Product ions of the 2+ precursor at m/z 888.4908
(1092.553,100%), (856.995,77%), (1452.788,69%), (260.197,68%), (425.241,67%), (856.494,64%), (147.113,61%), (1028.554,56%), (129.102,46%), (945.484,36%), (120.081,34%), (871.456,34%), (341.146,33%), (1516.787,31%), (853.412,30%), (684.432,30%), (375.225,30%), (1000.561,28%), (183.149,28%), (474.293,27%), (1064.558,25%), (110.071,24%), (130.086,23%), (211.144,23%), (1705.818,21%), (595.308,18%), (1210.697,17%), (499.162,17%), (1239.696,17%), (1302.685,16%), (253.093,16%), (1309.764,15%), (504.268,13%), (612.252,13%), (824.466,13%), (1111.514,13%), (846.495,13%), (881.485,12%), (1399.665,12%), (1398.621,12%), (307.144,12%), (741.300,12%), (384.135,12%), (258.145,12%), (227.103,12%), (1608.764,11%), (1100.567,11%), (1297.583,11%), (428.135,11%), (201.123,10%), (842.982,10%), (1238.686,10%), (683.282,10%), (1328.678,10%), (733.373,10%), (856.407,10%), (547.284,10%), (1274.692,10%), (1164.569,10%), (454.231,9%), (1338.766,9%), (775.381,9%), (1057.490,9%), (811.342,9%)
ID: AM[Oxidation]ERGTLIGFPIVDIK
Certainty: very high, 99%
PTMs: oxidation on M2 | Monoisotopic mass: 1774.9651 Da | Error: +1.1 ppm | Intensity explained: 61% | Bonds covered: 8 of 15 | Order not shown by the fragments: A1-L7, I8-G9
Labelled peaks: 120.081 -> immonium F, 129.102 -> y1-H2O, 130.086 -> y1-NH3, 147.113 -> y1, 260.197 -> y2, 375.225 -> y3, 425.241 -> PIVD internal, 474.293 -> y4, 595.308 -> b11++, 684.432 -> y6, 775.381 -> b7, 824.466 -> b8-CH4SO, 856.494 -> precursor-CH4SO++, 856.995 -> precursor-CH4SO++ isotope, 881.485 -> b9-CH4SO, 945.484 -> b9, 1028.554 -> b10-CH4SO, 1064.558 -> a10, 1092.553 -> b10, 1238.686 -> b12-CH4SO, 1274.692 -> a12, 1302.685 -> b12, 1452.788 -> b14-CH4SO, 1516.787 -> b14

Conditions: The sample was sourced from Borreliella burgdorferi. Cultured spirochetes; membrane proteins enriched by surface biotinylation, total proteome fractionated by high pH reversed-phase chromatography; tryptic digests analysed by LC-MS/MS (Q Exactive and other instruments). Sample conditions: run type: fraction series; strain: B31-5A4; extract: total proteome, high pH reversed-phase fractionation; fraction: fraction 12.